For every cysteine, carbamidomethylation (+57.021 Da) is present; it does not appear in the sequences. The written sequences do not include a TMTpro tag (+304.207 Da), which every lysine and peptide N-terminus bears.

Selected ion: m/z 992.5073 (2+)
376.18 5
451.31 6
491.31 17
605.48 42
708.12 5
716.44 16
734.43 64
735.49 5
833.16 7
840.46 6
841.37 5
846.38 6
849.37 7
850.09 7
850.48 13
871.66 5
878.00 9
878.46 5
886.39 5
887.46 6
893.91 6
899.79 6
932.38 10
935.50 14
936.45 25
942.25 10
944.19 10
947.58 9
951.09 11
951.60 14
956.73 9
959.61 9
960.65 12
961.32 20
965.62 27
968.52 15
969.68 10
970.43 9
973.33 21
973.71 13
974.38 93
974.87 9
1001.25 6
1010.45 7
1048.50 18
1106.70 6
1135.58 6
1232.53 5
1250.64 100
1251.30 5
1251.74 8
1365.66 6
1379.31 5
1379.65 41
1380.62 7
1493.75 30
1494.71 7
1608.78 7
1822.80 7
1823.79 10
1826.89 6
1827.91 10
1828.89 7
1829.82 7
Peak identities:
- 451.31: y1
- 605.48: y3
- 849.37: y5
- 936.45: y6
- 1106.70: y8
- 1250.64: y10
- 1365.66: y11
- 1493.75: y13
- 1608.78: y14
- 376.18: b1
- 491.31: b2
- 878.46: b7
- 935.50: b8
- 1048.50: b9
- 1135.58: b10
- 1379.65: b12
- 850.48: a7
- 716.44: y4-H2O or b5-H2O
- 734.43: y4 or b5
- 1380.62: b12 isotope
- 1494.71: y13 isotope
Peptide: ADGADGSGISDEPGK
Confidence: 99%
PTMs: only the fixed ones
Calculated mass: 1983.0042 Da
Error: -2.1 ppm
Intensity explained: 49%
Protein's organism: Streptomyces formicae
Residues whose order the peaks leave open: G3-A4, G6-S7, D11-E12, P13-G14

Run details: Sample organism: Streptomyces formicae. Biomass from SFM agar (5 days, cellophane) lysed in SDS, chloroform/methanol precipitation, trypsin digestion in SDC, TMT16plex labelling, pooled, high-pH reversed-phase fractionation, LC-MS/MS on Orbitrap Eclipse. The sample was digested using trypsin. Instrument used: Orbitrap Eclipse. Fragmentation used: CID. Fragment tolerance: 0.5 m/z.